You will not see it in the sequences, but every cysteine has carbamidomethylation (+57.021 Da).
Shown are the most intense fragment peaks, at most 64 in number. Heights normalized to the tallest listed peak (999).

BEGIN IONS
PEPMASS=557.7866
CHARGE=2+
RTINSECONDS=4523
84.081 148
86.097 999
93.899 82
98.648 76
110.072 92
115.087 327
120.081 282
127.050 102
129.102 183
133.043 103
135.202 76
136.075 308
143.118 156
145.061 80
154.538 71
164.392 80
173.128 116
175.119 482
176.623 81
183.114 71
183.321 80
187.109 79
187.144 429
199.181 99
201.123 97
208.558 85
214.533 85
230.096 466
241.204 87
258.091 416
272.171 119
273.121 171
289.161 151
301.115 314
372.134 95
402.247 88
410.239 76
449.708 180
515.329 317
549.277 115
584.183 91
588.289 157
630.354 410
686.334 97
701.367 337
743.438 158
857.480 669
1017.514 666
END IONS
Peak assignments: {"175.12": "y1", "289.16": "y2", "402.25": "y3", "515.33": "y4", "630.35": "y5", "743.44": "y6", "857.48": "y7", "1017.51": "y8", "258.09": "b2", "372.13": "b3", "230.10": "a2", "549.28": "precursor-NH3++", "86.10": "immonium L/I", "133.04": "immonium C(cam)"}
What it could be:
* PCNLDLINR (prob. 99%)
Precursor mass error: -1.3 ppm
Organism: Homo sapiens
Precursor neutral mass: 1113.559 Da
Order taken from the database: none

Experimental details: The sample was sourced from Homo sapiens. Dissociation method: HCD.